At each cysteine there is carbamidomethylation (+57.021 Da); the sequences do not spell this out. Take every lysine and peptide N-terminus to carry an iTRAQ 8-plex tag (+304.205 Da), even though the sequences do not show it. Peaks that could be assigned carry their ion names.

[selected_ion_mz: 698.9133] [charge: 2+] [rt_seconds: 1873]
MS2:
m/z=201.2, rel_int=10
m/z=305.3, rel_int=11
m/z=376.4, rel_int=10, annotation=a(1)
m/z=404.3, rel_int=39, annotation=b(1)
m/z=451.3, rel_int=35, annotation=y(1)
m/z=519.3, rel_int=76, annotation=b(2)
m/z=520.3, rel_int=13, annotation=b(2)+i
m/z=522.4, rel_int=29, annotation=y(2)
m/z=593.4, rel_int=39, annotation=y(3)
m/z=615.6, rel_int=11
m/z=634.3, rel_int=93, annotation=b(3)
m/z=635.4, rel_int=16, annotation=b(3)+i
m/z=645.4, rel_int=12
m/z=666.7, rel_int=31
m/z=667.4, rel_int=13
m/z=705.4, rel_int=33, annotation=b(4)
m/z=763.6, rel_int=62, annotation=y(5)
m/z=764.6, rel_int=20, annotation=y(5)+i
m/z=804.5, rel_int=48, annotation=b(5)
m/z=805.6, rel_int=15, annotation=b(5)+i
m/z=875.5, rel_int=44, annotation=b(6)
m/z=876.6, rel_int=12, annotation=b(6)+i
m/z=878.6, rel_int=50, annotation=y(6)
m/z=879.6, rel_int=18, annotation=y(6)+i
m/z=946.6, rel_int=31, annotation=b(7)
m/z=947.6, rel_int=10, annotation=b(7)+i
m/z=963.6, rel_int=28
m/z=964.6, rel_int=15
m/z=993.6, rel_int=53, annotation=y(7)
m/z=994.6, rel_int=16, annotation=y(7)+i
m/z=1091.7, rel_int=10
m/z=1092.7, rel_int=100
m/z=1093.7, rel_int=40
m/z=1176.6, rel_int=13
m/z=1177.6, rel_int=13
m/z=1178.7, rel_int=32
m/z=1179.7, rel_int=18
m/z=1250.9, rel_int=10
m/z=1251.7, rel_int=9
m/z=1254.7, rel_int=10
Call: VDDAVAAK, 0.99
PTMs: only the fixed ones | Monoisotopic mass: 1395.8183 Da | Error: -4.5 ppm | Measured neutral mass: 1395.812 Da | Order not fixed by the main ion series: none

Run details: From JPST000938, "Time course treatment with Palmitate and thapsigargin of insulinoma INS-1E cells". Derived from Rattus rattus. Proteins digested, iTRAQ 8-plex labelled, pooled, fractionated by liquid chromatography (fractions each run separately), analysed by LC-MS/MS on LTQ Orbitrap Velos. Conditions of this sample: material: INS-1E insulinoma cells; strain: INS-1E. The peptides result from digestion with trypsin. MS2 spectra: CID, acquired on LTQ Orbitrap Velos. Fragments were measured at unit resolution, so match them within 0.5 m/z.